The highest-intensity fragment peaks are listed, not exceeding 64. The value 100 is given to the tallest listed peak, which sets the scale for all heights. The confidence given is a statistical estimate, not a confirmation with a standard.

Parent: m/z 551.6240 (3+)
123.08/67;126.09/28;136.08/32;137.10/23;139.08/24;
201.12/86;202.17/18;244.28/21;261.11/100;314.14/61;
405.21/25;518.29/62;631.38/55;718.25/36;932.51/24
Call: DLTDYLMK(ac)ILTER
Estimated confidence: 0.90
Formula: C73H121N17O24S
Share of listed intensity explained: 47%
Cleavages seen: 4 of 12
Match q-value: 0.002
Peak assignments:
- 405.21: y3
- 518.29: y4
- 631.38: y5
- 932.51: y7
- 201.12: a2
- 126.09: imm(K(ac)-NH3)
- 136.08: imm(Y)

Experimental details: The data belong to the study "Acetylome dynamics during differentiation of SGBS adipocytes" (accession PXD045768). Sample species: Homo sapiens. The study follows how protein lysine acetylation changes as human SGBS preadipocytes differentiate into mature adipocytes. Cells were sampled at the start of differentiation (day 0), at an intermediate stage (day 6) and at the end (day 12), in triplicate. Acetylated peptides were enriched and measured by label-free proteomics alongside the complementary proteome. Experimental condition: strain: SGBS; material: differentiating adipocytes (cells); treatment: adipogenic differentiation; extract: acetyl-lysine immunoaffinity enriched peptides. Proteolysis: trypsin. Spectrometer: Q Exactive HF.